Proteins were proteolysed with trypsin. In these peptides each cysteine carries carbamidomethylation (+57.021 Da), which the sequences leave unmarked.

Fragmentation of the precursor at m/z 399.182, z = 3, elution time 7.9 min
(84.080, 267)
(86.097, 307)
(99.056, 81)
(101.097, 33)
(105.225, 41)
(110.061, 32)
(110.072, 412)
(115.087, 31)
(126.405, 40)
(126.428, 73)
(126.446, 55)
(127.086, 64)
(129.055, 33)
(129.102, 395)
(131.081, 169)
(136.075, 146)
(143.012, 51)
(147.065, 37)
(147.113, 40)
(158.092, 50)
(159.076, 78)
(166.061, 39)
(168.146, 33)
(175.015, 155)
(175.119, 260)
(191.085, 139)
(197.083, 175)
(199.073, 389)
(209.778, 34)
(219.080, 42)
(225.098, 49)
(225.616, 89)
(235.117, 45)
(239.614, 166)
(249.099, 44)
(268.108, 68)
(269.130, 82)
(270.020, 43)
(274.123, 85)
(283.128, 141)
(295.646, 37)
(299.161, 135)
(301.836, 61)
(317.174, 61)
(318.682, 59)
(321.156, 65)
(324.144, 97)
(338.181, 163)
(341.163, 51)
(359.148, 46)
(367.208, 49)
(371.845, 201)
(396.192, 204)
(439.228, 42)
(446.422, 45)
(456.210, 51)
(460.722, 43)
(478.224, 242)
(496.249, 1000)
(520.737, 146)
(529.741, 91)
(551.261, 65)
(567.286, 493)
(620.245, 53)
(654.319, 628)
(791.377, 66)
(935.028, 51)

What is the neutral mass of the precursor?
It comes to 1194.524 Da, via (m/z − 1.00728) × 3.

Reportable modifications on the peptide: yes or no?
Yes (oxidation on M1).

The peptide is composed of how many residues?
Residue count: 10.

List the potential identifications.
{"M(ox)AWHSAGTYR": "almost certain, 99%"}

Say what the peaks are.
- 110.072: imm H
- 131.081: int. SA-CO
- 136.075: imm Y
- 158.092: y1-NH3
- 159.076: int. SA
- 175.119: y1
- 191.085: a2
- 219.080: b2
- 225.098: int. HS
- 321.156: y2-NH3
- 324.144: int. WH
- 338.181: y2
- 341.163: b3-CH4SO
- 396.192: y7 2+
- 439.228: y3
- 496.249: y4
- 567.286: y5
- 654.319: y6
- 791.377: y7

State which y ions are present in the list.
y1, y2, y3, y4, y5, y6 and y7.